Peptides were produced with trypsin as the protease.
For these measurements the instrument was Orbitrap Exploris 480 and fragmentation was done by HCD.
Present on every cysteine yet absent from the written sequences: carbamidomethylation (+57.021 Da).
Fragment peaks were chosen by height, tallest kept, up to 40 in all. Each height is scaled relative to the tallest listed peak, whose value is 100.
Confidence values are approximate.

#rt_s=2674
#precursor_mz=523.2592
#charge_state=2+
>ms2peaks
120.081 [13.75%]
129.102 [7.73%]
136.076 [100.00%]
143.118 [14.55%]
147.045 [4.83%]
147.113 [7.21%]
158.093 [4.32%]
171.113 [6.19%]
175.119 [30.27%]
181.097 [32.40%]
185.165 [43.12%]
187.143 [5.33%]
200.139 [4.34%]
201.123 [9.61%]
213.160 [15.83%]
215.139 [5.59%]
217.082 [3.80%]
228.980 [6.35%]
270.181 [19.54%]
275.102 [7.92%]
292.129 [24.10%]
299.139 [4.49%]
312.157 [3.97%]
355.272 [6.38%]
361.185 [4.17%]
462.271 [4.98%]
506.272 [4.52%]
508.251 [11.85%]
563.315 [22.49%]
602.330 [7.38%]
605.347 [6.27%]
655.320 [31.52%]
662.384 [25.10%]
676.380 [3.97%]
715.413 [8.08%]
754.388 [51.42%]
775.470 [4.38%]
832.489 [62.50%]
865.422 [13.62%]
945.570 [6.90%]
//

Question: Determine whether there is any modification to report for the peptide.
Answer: Negative.

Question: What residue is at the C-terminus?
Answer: That is arginine (R).

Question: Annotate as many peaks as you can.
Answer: {"y1 +R": 175.119, "y3 +AD": 361.185, "y4 +F": 508.251, "y5 +F": 655.320, "y6 +V": 754.388, "b2 +YQ": 292.129, "y1-NH3": 158.093, "y7-NH3": 865.422, "b2-NH3": 275.102, "F immonium": 120.081, "Y immonium": 136.076}

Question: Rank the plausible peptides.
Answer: YQVFFADR, 99%
Likely co-fragmented peptide: VLGLVTSVTR [z=2] - b2 213.160, b3 270.181, y5 563.315, y6 662.384, y7 775.470, y8 832.489, y9 945.570